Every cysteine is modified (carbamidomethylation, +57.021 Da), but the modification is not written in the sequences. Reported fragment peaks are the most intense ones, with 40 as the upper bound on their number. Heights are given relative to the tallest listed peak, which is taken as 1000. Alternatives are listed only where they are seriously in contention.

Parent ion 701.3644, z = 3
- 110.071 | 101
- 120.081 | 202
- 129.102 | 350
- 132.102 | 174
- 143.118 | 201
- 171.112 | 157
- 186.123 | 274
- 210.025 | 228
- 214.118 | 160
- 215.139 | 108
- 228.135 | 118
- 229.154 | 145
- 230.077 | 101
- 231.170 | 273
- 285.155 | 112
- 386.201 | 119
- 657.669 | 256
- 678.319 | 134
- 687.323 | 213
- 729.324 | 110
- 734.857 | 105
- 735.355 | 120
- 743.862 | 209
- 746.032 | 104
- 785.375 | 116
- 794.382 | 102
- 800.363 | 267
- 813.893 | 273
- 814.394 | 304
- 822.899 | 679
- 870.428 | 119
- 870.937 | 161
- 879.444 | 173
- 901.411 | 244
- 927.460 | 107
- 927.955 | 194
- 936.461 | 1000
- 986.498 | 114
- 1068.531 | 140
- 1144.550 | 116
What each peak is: [(132.102, "y1 +L"), (231.170, "y2 +V"), (230.077, "b2 +ND"), (729.324, "b6"), (800.363, "b7 +A"), (901.411, "b8 +T"), (687.323, "b13^2+"), (743.862, "b14^2+ +I"), (794.382, "b15^2+ +T"), (822.899, "b16^2+ +G"), (879.444, "b17^2+ +L"), (936.461, "b18^2+ +N"), (678.319, "b13-18^2+"), (734.857, "b14-18^2+"), (735.355, "b14-17^2+"), (813.893, "b16-18^2+"), (870.428, "b17-18^2+"), (927.460, "b18-18^2+"), (927.955, "b18-17^2+"), (143.118, "int GL-28"), (171.112, "int GL"), (186.123, "int NV-28"), (214.118, "int NV"), (215.139, "int TI"), (228.135, "int LN"), (285.155, "int GLN"), (386.201, "int TGLN"), (814.394, "b16-18^2+ M+1"), (870.937, "b17-18^2+ M+1")]
Rank 1: NDSQRQATKDAGTITGLNVL [99%]
Modified residues: none | Elemental formula: C86H148N28O33 | Calculated monoisotopic mass: 2101.0764 Da | Protein's organism: Homo sapiens | Observed mass: 2101.071 Da | Residues whose order the peaks leave open: N1-D2, S3-Q6, K9-T13

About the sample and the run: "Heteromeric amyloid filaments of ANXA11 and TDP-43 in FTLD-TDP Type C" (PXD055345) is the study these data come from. Species: Homo sapiens. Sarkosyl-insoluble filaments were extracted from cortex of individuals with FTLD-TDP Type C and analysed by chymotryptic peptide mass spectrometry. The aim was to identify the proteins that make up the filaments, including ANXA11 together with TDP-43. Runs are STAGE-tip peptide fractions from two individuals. The sample: material: prefrontal cortex, sarkosyl-insoluble filament extract; clinical group: FTLD-TDP type C; extract: sarkosyl-insoluble, chymotrypsin digest; fraction: 4. Proteins were proteolysed with chymotrypsin. Fragment spectra were generated by HCD and measured on Q Exactive Plus.